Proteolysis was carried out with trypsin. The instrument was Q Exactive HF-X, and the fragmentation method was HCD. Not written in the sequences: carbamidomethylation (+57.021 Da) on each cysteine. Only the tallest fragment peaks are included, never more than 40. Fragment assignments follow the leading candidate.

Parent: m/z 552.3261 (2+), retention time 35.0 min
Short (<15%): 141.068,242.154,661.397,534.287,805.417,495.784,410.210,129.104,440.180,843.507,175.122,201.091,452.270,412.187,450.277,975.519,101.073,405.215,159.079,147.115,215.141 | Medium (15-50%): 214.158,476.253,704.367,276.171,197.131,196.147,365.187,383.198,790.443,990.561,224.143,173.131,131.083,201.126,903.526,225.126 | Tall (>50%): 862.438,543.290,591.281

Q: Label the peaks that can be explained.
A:
y1-H2O: 129.104
y1: 147.115
a2: 173.131
b2: 201.126
y8^2: 452.270
y9^2: 495.784
y6: 661.397
y7: 790.443
y8: 903.526
y9: 990.561

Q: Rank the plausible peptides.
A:
- ISIETDGLKK | 0.99
Probably co-isolated: QLGTLDAETR [z=2] - y1 175.122, b2 242.154, y2 276.171, y3 405.215, y4 476.253, y5 591.281, y6 704.367, y7 805.417, y8 862.438, y9 975.519